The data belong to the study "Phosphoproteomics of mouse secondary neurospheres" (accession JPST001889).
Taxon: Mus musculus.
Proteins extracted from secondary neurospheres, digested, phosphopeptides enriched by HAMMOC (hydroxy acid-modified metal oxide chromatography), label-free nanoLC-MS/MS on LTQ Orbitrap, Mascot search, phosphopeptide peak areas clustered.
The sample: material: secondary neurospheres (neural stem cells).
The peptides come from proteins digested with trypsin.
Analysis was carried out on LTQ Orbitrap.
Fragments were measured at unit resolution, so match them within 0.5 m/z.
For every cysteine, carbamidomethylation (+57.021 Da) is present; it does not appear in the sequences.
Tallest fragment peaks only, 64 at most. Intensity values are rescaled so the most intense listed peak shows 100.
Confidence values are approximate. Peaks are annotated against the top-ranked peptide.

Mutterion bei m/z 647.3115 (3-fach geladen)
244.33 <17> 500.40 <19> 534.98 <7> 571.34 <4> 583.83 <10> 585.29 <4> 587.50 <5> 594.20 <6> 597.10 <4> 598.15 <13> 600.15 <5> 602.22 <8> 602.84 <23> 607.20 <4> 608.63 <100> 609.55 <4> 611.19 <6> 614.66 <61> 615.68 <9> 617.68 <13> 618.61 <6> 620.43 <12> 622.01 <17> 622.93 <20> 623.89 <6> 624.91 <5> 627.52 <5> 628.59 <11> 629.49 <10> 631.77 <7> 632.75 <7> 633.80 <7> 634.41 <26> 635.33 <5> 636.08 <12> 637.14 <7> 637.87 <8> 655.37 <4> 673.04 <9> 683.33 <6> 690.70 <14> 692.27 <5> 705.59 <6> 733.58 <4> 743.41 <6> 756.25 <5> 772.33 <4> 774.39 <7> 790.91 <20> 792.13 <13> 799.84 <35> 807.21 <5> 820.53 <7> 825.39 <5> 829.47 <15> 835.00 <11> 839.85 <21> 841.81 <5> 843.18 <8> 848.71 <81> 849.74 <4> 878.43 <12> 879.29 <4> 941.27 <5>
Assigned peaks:
692.27 → y(6)
500.40 → y(9)++
583.83 → y(10)++
634.41 → y(11)++
690.70 → y(12)++
835.00 → y(16)++
878.43 → y(17)++
774.39 → b(9)
941.27 → b(10)
534.98 → y(10)-H3PO4++
585.29 → y(11)-H3PO4++
829.47 → y(17)-H3PO4++
655.37 → b(8)-H2O
743.41 → b(16)-H3PO4++
799.84 → b(17)-H3PO4++
839.85 → b(17)-H2O++
244.33 → y(2) or a(3)
848.71 → b(18)-H3PO4++ or b(17)++
614.66 → precursor-H3PO4+++
Candidate: ALSSGGSITS[Phospho]PPLS[Phospho]PALPK - very high
Mods: phosphorylation on S10 and phosphorylation on S14 | Elemental formula: C79H136N20O32P2 | Calculated mass: 1938.9105 Da | Mass error: +1.1 ppm | Matched intensity: 44% | Species: Mus musculus | Precursor neutral mass: 1938.913 Da | Order taken from the database: A1-L2, S4-S7, P11-L13, S14-K19